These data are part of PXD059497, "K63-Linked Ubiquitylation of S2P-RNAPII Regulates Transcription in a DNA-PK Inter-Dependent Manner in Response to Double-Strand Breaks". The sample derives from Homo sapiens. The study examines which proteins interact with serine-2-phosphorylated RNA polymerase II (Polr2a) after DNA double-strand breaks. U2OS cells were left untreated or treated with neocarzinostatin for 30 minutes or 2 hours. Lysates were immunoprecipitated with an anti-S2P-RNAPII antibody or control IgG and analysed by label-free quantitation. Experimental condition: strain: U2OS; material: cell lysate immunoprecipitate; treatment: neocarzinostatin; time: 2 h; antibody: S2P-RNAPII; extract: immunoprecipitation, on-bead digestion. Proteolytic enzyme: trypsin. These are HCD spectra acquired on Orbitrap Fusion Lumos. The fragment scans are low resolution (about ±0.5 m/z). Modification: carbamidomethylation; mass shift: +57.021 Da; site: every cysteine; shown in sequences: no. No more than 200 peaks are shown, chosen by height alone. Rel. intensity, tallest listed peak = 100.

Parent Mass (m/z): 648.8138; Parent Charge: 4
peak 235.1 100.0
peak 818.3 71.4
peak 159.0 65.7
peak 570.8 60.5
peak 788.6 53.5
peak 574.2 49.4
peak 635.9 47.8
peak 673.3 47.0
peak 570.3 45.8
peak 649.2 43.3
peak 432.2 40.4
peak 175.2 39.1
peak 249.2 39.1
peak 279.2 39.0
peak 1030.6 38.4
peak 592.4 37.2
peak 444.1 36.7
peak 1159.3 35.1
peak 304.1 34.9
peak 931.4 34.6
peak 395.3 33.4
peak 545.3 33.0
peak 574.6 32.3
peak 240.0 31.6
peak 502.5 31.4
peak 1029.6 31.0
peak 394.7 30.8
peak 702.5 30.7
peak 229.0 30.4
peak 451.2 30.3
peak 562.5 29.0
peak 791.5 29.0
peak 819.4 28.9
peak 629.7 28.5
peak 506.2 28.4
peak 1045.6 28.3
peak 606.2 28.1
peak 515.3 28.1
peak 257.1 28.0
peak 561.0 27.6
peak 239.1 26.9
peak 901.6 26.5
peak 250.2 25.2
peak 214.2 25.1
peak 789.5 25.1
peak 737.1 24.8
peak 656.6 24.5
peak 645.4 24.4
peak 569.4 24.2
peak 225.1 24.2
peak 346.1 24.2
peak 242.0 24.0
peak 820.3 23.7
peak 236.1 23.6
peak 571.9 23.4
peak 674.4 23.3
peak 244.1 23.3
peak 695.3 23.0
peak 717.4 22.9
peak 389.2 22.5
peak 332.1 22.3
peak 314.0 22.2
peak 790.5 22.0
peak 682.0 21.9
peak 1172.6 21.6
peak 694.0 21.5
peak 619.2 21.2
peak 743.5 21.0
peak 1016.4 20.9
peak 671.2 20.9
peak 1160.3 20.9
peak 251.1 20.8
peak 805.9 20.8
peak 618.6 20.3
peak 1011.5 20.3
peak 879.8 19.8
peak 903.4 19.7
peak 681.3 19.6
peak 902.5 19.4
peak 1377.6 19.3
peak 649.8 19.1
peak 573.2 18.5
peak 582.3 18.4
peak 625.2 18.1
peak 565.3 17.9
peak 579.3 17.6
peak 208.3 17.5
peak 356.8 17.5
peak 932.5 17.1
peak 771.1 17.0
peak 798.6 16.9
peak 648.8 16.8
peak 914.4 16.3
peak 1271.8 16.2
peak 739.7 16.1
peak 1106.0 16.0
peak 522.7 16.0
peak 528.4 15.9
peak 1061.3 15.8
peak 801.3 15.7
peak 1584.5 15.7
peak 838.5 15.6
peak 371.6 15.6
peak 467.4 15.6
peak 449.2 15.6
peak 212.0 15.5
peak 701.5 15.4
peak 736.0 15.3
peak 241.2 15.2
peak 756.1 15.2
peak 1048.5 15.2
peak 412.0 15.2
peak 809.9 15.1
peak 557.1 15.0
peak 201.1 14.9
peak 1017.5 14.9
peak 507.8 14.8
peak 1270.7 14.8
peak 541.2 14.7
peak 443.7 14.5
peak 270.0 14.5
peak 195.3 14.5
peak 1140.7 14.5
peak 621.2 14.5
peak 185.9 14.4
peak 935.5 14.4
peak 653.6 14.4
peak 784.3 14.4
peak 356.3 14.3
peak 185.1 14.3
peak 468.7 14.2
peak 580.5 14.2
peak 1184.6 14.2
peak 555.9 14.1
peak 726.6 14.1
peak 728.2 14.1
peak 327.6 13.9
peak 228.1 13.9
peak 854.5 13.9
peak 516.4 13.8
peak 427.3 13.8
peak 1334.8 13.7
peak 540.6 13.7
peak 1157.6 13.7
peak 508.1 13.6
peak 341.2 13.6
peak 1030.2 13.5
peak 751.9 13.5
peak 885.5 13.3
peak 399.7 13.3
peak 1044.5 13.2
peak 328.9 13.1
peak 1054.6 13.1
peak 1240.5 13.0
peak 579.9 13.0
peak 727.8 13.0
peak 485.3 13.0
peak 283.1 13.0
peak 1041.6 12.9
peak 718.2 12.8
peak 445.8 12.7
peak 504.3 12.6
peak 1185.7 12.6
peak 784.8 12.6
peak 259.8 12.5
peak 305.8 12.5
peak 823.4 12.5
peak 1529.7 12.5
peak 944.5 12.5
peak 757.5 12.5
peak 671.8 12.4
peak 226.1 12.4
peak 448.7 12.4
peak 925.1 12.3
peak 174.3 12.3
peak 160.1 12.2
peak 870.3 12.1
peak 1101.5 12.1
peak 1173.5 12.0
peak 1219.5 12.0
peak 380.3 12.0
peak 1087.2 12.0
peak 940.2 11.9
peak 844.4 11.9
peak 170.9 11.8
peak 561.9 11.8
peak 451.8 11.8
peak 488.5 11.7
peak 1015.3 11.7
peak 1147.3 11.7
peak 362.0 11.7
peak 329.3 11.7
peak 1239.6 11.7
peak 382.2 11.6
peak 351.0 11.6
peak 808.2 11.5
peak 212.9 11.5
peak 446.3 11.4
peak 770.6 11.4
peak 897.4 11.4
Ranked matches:
- DFSSHDEINNYLQQIDQLKER 99%
PTMs: none | Chemical formula: C111H170N32O40 | Calculated mass: 2591.2252 Da | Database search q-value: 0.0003 | Taxon: Homo sapiens | Observed mass: 2591.226 Da
Ions assigned:
ion	m/z
y1	175.2
a2	235.1
y2	304.1
b3-H2O	332.1
y6²⁺	394.7
y3	432.2
y7²⁺	451.2
y4	545.3
b5	574.2
y14³⁺	592.4
y10²⁺	635.9
b6-H2O	671.2
y5	673.3
y5 M+1	674.4
y11²⁺	717.4
b7	818.3
b7 M+1	819.4
y7	901.6
y7 M+1	902.5
b8	931.4
b8 M+1	932.5
y8	1029.6
y9	1157.6
y10	1270.7